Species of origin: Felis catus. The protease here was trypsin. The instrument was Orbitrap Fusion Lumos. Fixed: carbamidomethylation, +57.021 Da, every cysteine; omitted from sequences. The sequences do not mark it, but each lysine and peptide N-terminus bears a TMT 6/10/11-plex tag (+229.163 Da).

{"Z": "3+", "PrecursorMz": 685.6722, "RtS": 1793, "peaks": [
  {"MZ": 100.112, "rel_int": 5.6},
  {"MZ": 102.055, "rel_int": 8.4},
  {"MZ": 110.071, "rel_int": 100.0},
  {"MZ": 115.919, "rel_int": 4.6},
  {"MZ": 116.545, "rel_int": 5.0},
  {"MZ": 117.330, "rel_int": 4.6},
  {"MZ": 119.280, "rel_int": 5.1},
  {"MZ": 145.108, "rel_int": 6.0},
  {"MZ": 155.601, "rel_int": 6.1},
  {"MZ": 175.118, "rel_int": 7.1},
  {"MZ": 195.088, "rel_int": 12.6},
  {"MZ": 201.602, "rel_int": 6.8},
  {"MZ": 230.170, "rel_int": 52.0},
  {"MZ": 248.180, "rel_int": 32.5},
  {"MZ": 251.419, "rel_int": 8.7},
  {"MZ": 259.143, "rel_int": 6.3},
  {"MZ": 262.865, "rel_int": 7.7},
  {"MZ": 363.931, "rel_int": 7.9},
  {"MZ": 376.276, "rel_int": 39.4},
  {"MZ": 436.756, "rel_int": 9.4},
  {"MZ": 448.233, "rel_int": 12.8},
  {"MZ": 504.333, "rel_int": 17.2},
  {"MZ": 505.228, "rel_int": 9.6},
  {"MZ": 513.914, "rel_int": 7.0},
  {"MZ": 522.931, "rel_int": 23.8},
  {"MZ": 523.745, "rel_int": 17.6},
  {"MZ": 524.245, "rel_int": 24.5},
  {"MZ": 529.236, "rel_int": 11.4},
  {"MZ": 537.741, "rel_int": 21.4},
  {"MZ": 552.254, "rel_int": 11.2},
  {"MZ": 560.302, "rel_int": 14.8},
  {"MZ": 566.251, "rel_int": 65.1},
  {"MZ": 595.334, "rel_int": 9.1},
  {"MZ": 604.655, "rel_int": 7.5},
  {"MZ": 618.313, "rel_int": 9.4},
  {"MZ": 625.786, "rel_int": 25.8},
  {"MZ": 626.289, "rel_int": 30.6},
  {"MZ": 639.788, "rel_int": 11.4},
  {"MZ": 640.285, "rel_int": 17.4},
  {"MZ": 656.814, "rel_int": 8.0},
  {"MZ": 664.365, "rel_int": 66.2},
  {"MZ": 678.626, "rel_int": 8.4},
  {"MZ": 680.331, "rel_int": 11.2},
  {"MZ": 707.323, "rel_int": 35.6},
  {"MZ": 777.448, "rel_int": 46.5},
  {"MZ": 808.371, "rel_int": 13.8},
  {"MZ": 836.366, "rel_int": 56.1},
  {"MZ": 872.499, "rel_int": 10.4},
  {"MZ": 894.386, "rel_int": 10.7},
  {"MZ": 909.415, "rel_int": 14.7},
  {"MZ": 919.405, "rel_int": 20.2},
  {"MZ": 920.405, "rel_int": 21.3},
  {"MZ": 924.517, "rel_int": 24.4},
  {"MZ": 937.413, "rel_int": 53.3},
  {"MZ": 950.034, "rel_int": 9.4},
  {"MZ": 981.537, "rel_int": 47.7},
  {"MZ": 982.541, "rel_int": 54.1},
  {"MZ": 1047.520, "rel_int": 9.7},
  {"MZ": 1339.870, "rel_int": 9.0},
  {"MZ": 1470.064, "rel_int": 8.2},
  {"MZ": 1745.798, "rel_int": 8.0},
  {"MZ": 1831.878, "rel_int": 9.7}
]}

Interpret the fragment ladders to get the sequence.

The uncharged mass of the precursor at m/z 685.6722 (3+) is 2053.995 Da.

Take water plus a proton (19.018) as the start and read the y series from the C-terminus:
y1 376.276: +357.258 = K(+229.16)
y2 504.333: +128.057 = Q
y3 664.365: +160.032 = C(+57.02)
y4 777.448: +113.083 = L/I
y5 924.517: +147.069 = F
y6 981.537: +57.020 = G
MH+ minus the last y ion: 1073.47 = unidentified residues

Reading the b ions from the N-terminus, with a proton (1.007) as the start:
b(n) 707.323: +706.316 = unidentified residues
b(n) 836.366: +129.043 = E
b(n) 937.413: +101.047 = T

Joining the ladders at b 937.413 and y 981.537: 137.06 = H

Sequence with mass gaps: {706.316}ETHGFLCQK. L stands for leucine or isoleucine, which have the same mass.

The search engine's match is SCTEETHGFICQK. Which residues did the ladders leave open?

[TMT6plex]-SC[Carbamidomethyl]TE weighs 706.316, for the gap of 706.316.
The whole peptide comes to 2053.997 Da, against 2053.995 measured.

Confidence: 99%
Peak labels: y1+ = 376.276, y2+ = 504.333, y3+ = 664.365, y4+ = 777.448, y5+ = 924.517, y6+ = 981.537, b4+ = 707.323, b5+ = 836.366, b6+ = 937.413, b7++ = 537.741, b8++ = 566.251, b9++ = 639.788, b6-H2O+ = 919.405, a5+ = 808.371, a6+ = 909.415, internal-HG = 195.088, imm(E) = 102.055, imm(H) = 110.071, whole tag = 230.170, b9++ isotope = 640.285, b6-H2O+ isotope = 920.405, y6+ isotope = 982.541